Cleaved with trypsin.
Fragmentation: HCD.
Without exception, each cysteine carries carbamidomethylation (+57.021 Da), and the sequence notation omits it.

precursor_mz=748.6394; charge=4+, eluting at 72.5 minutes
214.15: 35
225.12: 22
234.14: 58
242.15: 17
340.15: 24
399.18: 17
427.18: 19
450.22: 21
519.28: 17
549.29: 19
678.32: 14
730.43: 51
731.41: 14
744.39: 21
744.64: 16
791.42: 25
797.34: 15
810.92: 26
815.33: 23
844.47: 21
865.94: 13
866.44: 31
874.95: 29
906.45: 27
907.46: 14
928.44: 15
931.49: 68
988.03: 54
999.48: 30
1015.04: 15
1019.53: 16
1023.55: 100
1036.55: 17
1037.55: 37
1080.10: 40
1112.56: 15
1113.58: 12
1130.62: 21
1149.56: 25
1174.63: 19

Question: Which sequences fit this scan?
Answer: QLDSSNSTIAILQTEKDKLDLEVTDSK
Confidence in the match: firm

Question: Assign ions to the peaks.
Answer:
* 214.15 = a2
* 225.12 = b2-NH3
* 234.14 = y2
* 242.15 = b2
* 340.15 = b3-NH3
* 427.18 = b4-NH3
* 450.22 = y4
* 549.29 = y5
* 744.39 = precursor-NH3 4+
* 744.64 = precursor-NH3 4+ isotope
* 791.42 = y7
* 810.92 = y14 2+
* 865.94 = y15-H2O 2+
* 866.44 = y15-NH3 2+
* 874.95 = y15 2+
* 906.45 = y8
* 928.44 = b9-H2O
* 931.49 = y16 2+
* 988.03 = y17 2+
* 999.48 = b10-H2O
* 1015.04 = y18-NH3 2+
* 1019.53 = y9
* 1023.55 = y18 2+
* 1080.10 = y19 2+
* 1112.56 = b11-H2O
* 1130.62 = y20 2+

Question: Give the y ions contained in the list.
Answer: y2, y4, y5, y7, y8, y9, y14, y15, y16, y17, y18, y19 and y20.

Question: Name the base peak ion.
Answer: The identity of the m/z 1023.55 peak is y18 2+: the last 18 residues (AILQTEKDKLDLEVTDSK), charge 2+.